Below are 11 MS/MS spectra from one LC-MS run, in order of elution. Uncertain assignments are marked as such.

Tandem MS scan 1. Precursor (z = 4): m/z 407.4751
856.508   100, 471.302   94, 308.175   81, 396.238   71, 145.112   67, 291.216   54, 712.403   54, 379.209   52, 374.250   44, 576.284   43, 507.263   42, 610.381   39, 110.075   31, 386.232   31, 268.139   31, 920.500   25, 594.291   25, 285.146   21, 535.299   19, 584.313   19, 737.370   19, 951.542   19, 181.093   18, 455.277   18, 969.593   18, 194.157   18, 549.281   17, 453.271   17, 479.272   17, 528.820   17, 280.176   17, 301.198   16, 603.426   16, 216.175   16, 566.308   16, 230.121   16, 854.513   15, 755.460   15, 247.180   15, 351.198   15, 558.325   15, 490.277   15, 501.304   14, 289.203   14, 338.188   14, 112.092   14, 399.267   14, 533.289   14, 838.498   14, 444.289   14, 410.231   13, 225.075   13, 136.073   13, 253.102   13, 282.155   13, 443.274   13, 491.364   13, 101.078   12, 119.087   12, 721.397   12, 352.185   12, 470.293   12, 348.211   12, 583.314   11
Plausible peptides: {"(+144.10)-YAQSLTQRPM(+15.99)K(+144.10)": 0.99}
Chemical formula: C65[13C]6H119N19[15N]2O20S
Backbone bonds with an ion: 8 of 10
Fragment matches: y1 +K(+144.10) at 291.216, y3 +PM(+15.99) at 535.299, y5^2 +QR at 410.231, y6 +T at 920.500, b1 +(+144.10)-Y at 308.175, b2 +A at 379.209, b3 +Q at 507.263, b4 +S at 594.291, y2-CH4SO at 374.250, y3-CH4SO at 471.302, y5-CH4SO at 755.460, y6-CH4SO at 856.508, y7-CH4SO at 969.593, b4-H2O at 576.284, a1 at 280.176, a3 at 479.272, imm(Y) at 136.073

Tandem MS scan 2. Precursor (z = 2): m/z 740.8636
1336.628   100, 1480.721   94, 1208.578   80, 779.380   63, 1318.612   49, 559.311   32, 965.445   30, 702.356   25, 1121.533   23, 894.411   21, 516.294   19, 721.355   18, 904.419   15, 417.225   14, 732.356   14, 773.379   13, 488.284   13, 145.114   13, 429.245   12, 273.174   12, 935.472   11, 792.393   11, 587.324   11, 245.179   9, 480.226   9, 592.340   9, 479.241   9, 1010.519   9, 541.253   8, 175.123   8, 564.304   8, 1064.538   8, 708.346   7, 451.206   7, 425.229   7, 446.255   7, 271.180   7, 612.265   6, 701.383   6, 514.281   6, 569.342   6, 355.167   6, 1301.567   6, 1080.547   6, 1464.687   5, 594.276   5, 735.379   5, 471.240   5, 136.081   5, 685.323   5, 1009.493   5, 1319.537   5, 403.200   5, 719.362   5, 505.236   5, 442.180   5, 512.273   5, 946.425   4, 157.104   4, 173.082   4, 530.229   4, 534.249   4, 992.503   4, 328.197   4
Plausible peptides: {"(+144.10)-QSGVADAMMTGIR": 0.99}
Chemical formula: C57[13C]3H105N18[15N]O20S2
Backbone bonds with an ion: 8 of 12
Fragment matches: y6 at 708.346, y7 +A at 779.380, y8 +D at 894.411, y9 +A at 965.445, y10 +V at 1064.538, y11 +G at 1121.533, y12 +S at 1208.578, b3 +(+144.10)-QSG at 417.225, b4 +V at 516.294, b5 +A at 587.324, b6 +D at 702.356, b7 +A at 773.379, b8 +M at 904.419, y2-NH3 at 271.180, y3-NH3 at 328.197, y4-NH3 at 429.245, y5-H2O at 559.311, b6-NH3 at 685.323, precursor-NH3^2 at 732.356, precursor at 1480.721, internal MTGI at 403.200

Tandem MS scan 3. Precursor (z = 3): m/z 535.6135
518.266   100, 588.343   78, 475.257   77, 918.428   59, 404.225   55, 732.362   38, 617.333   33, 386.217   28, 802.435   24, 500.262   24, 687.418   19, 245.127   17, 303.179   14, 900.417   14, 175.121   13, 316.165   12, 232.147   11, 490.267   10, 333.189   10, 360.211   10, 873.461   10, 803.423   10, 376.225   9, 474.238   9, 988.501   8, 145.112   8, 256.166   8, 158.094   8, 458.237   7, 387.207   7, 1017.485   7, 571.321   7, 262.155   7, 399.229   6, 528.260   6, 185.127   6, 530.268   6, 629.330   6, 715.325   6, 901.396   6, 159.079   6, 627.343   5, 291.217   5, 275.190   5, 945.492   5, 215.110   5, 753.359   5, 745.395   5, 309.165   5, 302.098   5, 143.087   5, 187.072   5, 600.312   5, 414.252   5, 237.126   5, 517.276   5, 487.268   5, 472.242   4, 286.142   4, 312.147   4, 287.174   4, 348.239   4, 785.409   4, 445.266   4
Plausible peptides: {"(+144.10)-SATNVDADVLAAASR": 0.99}
Chemical formula: C63[13C]3H113N20[15N]O25
Backbone bonds with an ion: 12 of 14
Fragment matches: y1 +R at 175.121, y2 +S at 262.155, y3 +A at 333.189, y5 +AA at 475.257, y6 +L at 588.343, y7 +V at 687.418, y8 +D at 802.435, y10 +DA at 988.501, b2 +(+144.10)-SA at 303.179, b3 +T at 404.225, b4 +N at 518.266, b5 +V at 617.333, b6 +D at 732.362, b8 +AD at 918.428, b9 +V at 1017.485, y1-NH3 at 158.094, y2-NH3 at 245.127, y3-NH3 at 316.165, y5-NH3 at 458.237, y6-NH3 at 571.321, y8-NH3 at 785.409, b3-H2O at 386.217, b4-H2O at 500.262, b5-NH3 at 600.312, b6-NH3 at 715.325, b8-H2O at 900.417, b8-NH3 at 901.396, a3 at 376.225, internal LA at 185.127, internal DA at 187.072, internal LAA at 256.166, internal DAD at 302.098

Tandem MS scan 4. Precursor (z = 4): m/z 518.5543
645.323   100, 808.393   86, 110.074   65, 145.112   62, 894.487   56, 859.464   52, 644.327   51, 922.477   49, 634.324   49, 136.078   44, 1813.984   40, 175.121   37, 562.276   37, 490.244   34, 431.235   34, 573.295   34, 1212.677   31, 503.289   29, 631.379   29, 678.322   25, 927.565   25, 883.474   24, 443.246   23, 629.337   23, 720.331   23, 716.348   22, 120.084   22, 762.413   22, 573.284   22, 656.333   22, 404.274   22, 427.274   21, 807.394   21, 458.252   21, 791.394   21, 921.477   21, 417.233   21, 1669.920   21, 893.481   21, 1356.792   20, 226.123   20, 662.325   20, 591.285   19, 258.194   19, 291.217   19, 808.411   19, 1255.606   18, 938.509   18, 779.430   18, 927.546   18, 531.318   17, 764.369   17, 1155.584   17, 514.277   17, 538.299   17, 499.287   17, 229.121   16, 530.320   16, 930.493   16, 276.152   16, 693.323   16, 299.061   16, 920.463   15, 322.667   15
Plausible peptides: {"(+144.10)-LPGFRPGK(+144.10)APMTLIER": 0.90}
Chemical formula: C89[13C]6H159N25[15N]2O22S
Backbone bonds with an ion: 8 of 15
Fragment matches: y1 +R at 175.121, y4 +LIE at 530.320, y5 +T at 631.379, y6 +M at 762.413, y7 +P at 859.464, y8 +A at 930.493, y11 +PGK(+144.10) at 1356.792, b1 +(+144.10)-L at 258.194, imm(F) at 120.084

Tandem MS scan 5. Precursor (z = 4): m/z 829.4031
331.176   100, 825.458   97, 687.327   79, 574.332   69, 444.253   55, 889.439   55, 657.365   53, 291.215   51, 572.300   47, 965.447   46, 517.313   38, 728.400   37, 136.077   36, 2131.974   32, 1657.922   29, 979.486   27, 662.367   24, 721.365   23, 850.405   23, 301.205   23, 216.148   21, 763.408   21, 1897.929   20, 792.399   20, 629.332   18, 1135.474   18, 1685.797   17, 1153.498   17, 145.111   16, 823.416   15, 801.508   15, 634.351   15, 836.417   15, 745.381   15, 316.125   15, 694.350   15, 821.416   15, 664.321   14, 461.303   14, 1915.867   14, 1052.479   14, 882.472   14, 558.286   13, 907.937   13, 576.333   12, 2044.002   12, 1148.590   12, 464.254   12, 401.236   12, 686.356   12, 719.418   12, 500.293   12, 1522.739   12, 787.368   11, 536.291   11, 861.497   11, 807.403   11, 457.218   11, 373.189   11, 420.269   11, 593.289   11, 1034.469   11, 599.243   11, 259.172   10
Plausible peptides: {"(+144.10)-ADIQDYDSTPK(+144.10)YETFSYLPAM(+15.99)GPEK(+144.10)": 0.99}
Chemical formula: C141[13C]9H224N31[15N]3O48S
Backbone bonds with an ion: 15 of 24
Fragment matches: y1 +K(+144.10) at 291.215, y3 +PE at 517.313, y4 +G at 574.332, y5 +M(+15.99) at 721.365, y6 +A at 792.399, b1 +(+144.10)-A at 216.148, b2 +D at 331.176, b3 +I at 444.253, b6 +QDY at 850.405, b7 +D at 965.447, b8 +S at 1052.479, b9 +T at 1153.498, b11 +PK(+144.10) at 1522.739, b12 +Y at 1685.797, b13^2 +E at 907.937, y3-NH3 at 500.293, y5-CH4SO at 657.365, y7-CH4SO at 825.458, y9-NH3 at 1148.590, b8-H2O at 1034.469, b14-H2O at 1897.929, b16-H2O at 2131.974, internal PK(+144.10)YE at 662.367, internal PK(+144.10)YET at 763.408, imm(Y) at 136.077, cleaved tag at 145.111

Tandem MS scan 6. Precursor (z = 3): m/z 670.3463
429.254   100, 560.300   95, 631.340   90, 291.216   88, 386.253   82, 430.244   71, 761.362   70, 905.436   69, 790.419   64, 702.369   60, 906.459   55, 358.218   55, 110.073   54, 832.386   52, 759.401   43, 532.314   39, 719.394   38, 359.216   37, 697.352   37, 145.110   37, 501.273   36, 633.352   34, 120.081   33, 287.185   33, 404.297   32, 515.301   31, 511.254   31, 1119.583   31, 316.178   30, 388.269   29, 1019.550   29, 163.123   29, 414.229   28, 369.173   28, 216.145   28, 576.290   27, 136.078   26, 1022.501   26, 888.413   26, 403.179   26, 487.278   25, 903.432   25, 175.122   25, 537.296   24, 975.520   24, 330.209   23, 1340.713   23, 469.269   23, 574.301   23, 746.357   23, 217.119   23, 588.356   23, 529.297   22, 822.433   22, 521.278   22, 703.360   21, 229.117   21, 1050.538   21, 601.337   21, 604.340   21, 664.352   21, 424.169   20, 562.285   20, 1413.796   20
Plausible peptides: unidentified
Some peaks fit a peptide that may have been co-isolated: (+144.10)-AAAAMAAGETLDATVVNMR [z=3] - b2 at 287.185, b3 at 358.218, b5 at 560.300, b6 at 631.340, b7 at 702.369, y7 at 790.419, y10 at 1119.583

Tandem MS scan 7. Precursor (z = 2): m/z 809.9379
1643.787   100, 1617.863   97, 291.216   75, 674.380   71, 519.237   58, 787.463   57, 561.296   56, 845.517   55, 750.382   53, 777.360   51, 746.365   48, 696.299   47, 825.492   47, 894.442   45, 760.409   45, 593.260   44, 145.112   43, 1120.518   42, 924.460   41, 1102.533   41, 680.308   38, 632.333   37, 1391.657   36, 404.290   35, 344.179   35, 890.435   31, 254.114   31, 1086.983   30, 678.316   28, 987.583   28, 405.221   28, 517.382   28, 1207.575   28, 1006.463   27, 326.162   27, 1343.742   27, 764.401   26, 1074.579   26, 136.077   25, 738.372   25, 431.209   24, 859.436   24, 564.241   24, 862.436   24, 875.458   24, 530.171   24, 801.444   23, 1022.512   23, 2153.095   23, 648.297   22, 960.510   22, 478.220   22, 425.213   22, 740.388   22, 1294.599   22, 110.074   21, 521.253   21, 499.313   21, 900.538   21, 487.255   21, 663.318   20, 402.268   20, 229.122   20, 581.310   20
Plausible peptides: {"(+144.10)-MNELNIQDILK(+144.10)": 0.90}
Chemical formula: C65[13C]6H123N17[15N]2O21S
Backbone bonds with an ion: 7 of 10
Fragment matches: y1 +K(+144.10) at 291.216, y3 +IL at 517.382, y7 at 987.583, y10 +NEL at 1343.742, b3 +(+144.10)-MNE at 519.237, b5 +LN at 746.365, b6 +I at 859.436, b8 +QD at 1102.533, precursor-NH3^2 at 801.444

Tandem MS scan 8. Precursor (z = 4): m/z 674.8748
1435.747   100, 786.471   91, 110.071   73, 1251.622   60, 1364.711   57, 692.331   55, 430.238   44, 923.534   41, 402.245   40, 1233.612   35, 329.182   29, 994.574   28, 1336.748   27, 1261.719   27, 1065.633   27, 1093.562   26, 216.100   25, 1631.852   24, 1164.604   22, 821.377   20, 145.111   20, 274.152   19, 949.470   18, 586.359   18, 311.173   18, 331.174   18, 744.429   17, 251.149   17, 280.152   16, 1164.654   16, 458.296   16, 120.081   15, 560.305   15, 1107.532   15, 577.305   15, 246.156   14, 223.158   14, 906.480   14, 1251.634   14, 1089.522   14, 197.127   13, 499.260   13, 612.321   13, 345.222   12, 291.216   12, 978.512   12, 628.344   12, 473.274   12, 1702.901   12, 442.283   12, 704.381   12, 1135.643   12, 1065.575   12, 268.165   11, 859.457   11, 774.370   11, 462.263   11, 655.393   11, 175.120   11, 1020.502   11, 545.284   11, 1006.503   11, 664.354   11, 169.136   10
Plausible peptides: {"(+144.10)-EGVFDEK(+144.10)ASLAPVAAHLSQLLGR": 0.99}
Chemical formula: C115[13C]6H198N32[15N]2O35
Backbone bonds with an ion: 20 of 22
Fragment matches: y1 +R at 175.120, y3 +LG at 345.222, y4 +L at 458.296, y5 +Q at 586.359, y7 +LS at 786.471, y8 +H at 923.534, y8^2 at 462.263, y9 +A at 994.574, y10 +A at 1065.633, y11 +V at 1164.654, y12 +P at 1261.719, b1 +(+144.10)-E at 274.152, b2 +G at 331.174, b3 +V at 430.238, b4 +F at 577.305, b5 +D at 692.331, b6 +E at 821.377, b7 +K(+144.10) at 1093.562, b8 +A at 1164.604, b9 +S at 1251.634, b10 +L at 1364.711, b11 +A at 1435.747, b13 +PV at 1631.852, b14 +A at 1702.901, b18^3 at 704.381, y6-H2O at 655.393, b9-H2O at 1233.612, a1 at 246.156, a3 at 402.245, a7 at 1065.575, internal PV at 197.127, internal HL at 251.149, internal APV at 268.165, internal LSQ at 329.182, imm(H) at 110.071, imm(F) at 120.081

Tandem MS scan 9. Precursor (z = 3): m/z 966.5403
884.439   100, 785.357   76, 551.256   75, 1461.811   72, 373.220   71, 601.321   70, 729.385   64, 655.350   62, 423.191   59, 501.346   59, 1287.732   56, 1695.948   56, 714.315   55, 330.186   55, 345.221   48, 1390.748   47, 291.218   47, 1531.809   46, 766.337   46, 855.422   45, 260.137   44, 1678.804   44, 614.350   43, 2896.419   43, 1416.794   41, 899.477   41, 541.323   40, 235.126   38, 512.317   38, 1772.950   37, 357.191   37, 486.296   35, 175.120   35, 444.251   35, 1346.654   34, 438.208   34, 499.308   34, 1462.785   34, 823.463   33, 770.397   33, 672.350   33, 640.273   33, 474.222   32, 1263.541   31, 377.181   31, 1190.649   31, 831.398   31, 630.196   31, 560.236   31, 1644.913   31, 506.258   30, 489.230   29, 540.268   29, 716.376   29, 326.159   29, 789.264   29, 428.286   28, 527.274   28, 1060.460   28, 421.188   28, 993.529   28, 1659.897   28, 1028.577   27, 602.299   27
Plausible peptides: {"(+144.10)-DLIDAGIGIIQIDEPAYREGLPLK(+144.10)": 0.99}
Chemical formula: C126[13C]6H217N31[15N]2O39
Backbone bonds with an ion: 14 of 23
Fragment matches: y1 +K(+144.10) at 291.218, y3 +PL at 501.346, y10 at 1287.732, y11 +E at 1416.794, y12 +D at 1531.809, y13 +I at 1644.913, y14 +Q at 1772.950, y17^2 +GII at 1028.577, b1 +(+144.10)-D at 260.137, b2 +L at 373.220, b3 +I at 486.296, b4 +D at 601.321, b6 +AG at 729.385, b8 +IG at 899.477, b21-NH3^2 at 1190.649, a2 at 345.221

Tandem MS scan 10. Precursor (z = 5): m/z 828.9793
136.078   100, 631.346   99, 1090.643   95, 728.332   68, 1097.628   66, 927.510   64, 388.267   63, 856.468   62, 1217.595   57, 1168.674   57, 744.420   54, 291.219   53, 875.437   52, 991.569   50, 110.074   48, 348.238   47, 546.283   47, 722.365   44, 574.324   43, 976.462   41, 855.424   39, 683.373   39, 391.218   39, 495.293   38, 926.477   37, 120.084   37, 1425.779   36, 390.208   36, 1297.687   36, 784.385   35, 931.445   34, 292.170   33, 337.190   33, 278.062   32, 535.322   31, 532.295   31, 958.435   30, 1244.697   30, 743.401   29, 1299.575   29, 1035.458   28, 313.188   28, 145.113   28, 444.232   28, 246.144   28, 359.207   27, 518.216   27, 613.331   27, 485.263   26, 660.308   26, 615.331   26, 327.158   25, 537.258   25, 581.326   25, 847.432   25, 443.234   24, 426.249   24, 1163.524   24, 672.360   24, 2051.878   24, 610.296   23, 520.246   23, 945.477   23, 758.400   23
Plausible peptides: no peptide assigned

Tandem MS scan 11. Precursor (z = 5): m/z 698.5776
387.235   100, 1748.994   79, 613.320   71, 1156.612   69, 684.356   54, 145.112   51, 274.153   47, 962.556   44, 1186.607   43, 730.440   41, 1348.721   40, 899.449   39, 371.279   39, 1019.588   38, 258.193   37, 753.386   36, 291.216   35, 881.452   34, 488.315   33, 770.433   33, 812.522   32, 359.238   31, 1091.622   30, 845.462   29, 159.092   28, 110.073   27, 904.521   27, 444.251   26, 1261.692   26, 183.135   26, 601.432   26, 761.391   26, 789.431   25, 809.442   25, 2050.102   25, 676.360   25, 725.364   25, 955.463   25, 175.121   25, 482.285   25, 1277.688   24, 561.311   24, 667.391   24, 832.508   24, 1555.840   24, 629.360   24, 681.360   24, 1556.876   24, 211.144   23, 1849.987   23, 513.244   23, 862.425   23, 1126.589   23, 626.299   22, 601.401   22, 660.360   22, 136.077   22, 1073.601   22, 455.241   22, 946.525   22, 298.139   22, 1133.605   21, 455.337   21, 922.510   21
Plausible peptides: {"(+144.10)-LIPNLHVWRPADAVETAIAWESSVK(+144.10)LER": 0.90}
Chemical formula: C154[13C]6H254N42[15N]2O43
Backbone bonds with an ion: 8 of 27
Fragment matches: y1 +R at 175.121, y8 at 1091.622, y9 +W at 1277.688, y10 +A at 1348.721, b1 +(+144.10)-L at 258.193, b2 +I at 371.279, b6 at 832.508, b12 at 1556.876, y8-H2O at 1073.601, y15-H2O^2 at 922.510, b12-NH3^2 at 770.433, imm(H) at 110.073, imm(W) at 159.092

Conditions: Sample from Acidithiobacillus ferrooxidans ATCC 53993. Recorded for this sample: strain: ATCC 53993; material: cells; itraq mix: control (114), adapted to 100 mM CdSO4 (115), 60 min shock in 75 mM CdSO4 (116). Digest: trypsin. Spectrometer: TripleTOF 5600.